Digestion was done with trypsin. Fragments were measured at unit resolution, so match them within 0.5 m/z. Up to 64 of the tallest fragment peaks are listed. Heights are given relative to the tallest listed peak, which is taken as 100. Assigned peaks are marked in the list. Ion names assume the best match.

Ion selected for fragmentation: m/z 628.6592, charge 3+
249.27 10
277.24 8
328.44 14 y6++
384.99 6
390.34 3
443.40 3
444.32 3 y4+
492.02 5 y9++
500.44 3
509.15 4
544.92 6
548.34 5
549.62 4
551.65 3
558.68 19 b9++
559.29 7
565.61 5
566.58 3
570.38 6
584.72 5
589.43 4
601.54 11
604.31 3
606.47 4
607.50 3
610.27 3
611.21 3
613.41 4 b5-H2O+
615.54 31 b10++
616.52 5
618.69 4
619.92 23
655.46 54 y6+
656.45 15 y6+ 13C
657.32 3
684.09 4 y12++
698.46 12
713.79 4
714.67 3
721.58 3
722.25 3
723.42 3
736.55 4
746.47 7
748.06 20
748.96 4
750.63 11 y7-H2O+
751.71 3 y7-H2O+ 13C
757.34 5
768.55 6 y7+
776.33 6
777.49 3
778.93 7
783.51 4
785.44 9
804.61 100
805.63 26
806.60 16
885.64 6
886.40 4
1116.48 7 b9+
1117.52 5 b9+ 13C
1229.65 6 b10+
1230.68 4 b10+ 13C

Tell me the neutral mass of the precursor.
In daltons, 1882.956, from (m/z − 1.00728) × 3.

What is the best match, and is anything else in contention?
LC[Carbamidomethyl]DELRDDVLPNLGVR
Probability correct: 0.99

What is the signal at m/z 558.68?
m/z 558.68, ion b9++, the first 9 residues (LCDELRDDV), charge 2+.

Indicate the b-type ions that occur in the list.
b9 and b10.

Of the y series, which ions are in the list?
y4, y6, y7, y9 and y12.